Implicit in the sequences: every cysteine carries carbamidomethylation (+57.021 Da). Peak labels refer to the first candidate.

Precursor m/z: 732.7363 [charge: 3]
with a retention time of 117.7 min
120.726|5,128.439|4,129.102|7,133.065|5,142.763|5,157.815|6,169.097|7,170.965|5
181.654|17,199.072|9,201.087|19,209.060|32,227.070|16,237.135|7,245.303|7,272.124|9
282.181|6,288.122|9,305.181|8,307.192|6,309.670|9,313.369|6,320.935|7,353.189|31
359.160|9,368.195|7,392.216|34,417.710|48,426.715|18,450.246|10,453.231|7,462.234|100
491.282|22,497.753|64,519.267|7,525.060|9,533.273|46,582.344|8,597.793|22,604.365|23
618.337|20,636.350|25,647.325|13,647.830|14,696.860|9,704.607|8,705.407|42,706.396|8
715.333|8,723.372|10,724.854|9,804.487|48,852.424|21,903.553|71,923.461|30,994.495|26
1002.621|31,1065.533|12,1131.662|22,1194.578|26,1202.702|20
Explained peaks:
129.102 → y1-H2O
201.087 → internal EA
237.135 → b2
272.124 → internal EAA
288.122 → internal SEA
305.181 → y3
309.670 → b7-H2O^2+
353.189 → b8-H2O^2+
359.160 → internal SEAA
392.216 → y4
417.710 → b9-H2O^2+
426.715 → b9^2+
450.246 → b5
453.231 → b10-H2O^2+
462.234 → b10^2+
491.282 → y5
497.753 → b11^2+
519.267 → b6-H2O
533.273 → b12^2+
597.793 → b13^2+
604.365 → y6
618.337 → b7-H2O
636.350 → b7
647.325 → b14^2+
647.830 → b14^2+ isotope
696.860 → b15^2+
705.407 → y7
723.372 → b8
804.487 → y8
852.424 → b9
903.553 → y9
923.461 → b10
994.495 → b11
1002.621 → y10
1065.533 → b12
1131.662 → y11
1194.578 → b13
1202.702 → y12
Proposed peptide: HVAAASVSEAAAEVVVTLVSASK (confidence 99%)
PTMs: none | Formula: C95H162N26O33 | Mass error: +3.3 ppm | Cleavages seen: 16 of 22 | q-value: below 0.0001 | From protein: cysteine-S-conjugate beta-lyase (Rv0075, O53620) | Residues: 212-234 | Taxon: Mycobacterium tuberculosis | Observed mass: 2195.187 Da

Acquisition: The sample comes from Mycobacterium tuberculosis H37Rv. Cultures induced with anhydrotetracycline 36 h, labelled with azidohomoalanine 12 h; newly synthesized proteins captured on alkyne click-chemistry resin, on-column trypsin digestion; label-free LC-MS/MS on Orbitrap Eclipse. The protease here was trypsin. Data were collected on Orbitrap Eclipse.